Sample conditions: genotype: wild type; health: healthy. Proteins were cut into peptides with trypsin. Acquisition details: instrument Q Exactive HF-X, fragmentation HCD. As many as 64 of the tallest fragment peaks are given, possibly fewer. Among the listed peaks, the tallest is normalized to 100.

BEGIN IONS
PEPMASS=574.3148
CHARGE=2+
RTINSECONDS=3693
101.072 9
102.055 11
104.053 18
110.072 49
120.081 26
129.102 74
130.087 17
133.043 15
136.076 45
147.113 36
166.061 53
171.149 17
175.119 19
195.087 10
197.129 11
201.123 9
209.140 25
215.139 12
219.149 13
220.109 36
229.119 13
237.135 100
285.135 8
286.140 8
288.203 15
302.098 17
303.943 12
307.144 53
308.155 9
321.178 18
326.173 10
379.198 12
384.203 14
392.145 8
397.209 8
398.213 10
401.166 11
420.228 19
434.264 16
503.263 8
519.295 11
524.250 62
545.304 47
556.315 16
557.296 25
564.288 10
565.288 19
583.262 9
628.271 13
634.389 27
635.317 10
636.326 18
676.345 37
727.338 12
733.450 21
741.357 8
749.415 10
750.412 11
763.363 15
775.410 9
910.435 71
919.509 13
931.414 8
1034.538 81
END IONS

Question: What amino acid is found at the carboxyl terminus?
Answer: K = lysine.

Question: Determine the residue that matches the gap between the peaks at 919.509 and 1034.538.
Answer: They sit 115.029 apart, and that matches asparagine (N) with deamidation (residue mass 115.027).

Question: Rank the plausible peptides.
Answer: IN(+0.98)GEVSIISSK (confidence 99%)

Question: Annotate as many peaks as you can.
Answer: y1 (147.113), y3 (321.178), y4 (434.264), y7 (733.450), y9 (919.509), y10 (1034.538), b2 (229.119), b3 (286.140), y1-H2O (129.102), y1-NH3 (130.087), a2 (201.123), Imm-E (102.055)

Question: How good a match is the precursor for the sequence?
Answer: Taking 574.3139 as the calculated m/z, the error equals +1.6 ppm.

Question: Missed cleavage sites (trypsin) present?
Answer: None present.